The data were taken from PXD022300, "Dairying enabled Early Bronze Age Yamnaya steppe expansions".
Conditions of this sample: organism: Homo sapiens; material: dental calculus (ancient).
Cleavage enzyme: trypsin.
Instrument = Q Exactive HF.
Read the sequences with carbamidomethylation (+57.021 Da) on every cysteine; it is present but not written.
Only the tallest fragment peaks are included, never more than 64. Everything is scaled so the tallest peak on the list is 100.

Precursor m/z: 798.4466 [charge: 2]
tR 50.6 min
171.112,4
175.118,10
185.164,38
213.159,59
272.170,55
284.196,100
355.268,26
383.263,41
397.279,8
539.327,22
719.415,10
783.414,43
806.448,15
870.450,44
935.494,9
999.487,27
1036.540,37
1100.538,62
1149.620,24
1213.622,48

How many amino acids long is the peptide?
15 residues.

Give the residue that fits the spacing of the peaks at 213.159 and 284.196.
The two peaks differ by 71.037; this matches alanine (A), residue mass 71.037.

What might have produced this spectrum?
IVAVLTESPM[Oxidation]PGIPR
Conf.: 99%

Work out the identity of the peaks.
b3 = 284.196; y10 = 1100.538; b2 = 213.159; y2 = 272.170; y11 = 1213.622; y8 = 870.450; y7 = 783.414; b4 = 383.263; a2 = 185.164; y10-CH4SO = 1036.540; y9 = 999.487; a4 = 355.268; y11-CH4SO = 1149.620; y5 = 539.327; y8-CH4SO = 806.448; y1 = 175.118; y7-CH4SO = 719.415; y9-CH4SO = 935.494; internal VA = 171.112

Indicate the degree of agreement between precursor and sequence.
The expected m/z is 798.4449, making the error +2.1 ppm.